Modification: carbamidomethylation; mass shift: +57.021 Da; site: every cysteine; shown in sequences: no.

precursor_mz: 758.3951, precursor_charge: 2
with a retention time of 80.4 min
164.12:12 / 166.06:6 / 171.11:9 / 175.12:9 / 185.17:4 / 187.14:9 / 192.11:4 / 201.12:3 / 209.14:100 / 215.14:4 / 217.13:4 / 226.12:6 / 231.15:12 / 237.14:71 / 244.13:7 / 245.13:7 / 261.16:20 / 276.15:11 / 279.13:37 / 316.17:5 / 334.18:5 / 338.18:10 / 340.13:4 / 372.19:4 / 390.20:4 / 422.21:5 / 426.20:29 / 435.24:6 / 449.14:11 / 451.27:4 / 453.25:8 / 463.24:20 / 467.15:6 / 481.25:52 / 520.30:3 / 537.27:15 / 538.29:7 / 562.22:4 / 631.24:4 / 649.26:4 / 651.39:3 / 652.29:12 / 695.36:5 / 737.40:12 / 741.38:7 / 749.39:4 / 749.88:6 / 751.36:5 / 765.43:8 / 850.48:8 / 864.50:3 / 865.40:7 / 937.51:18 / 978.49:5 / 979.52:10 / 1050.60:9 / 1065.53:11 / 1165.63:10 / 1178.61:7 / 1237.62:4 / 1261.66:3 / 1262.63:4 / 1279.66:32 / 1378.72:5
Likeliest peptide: HVTLSLNVDFENK
Confidence: 99%
Mods: none; Calculated mass: 1514.7729 Da; Mass error: +1.8 ppm; Matched intensity: 51%; Backbone bonds with an ion: 11 of 12; Protein: Peptidase M1 leukotriene A4 hydrolase/aminopeptidase C-terminal domain-containing protein (732953, A0A8R2DLU4); Location: 86-98; Precursor neutral mass: 1514.776 Da; Order not fixed by the main ion series: N12-K13
Peaks accounted for:
261.16: y2
390.20: y3
537.27: y4
652.29: y5
751.36: y6
978.49: y8
1065.53: y9
1178.61: y10
1279.66: y11
1378.72: y12
237.14: b2
338.18: b3
451.27: b4
651.39: b6
765.43: b7
864.50: b8
979.52: b9
244.13: y2-NH3
372.19: y3-H2O
1261.66: y11-H2O
1262.63: y11-NH3
1237.62: b11-H2O
209.14: a2
749.39: parent-H2O++
749.88: parent-NH3++
187.14: int TL-CO
201.12: int VT
215.14: int TL

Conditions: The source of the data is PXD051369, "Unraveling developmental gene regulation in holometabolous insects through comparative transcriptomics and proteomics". Source organism: Bombyx mori. Sample details: material: whole animal; time: pupa, day 3 post-pupation; stage: pupa. Proteolysis: trypsin. Run on Orbitrap Exploris 480, fragmented with HCD.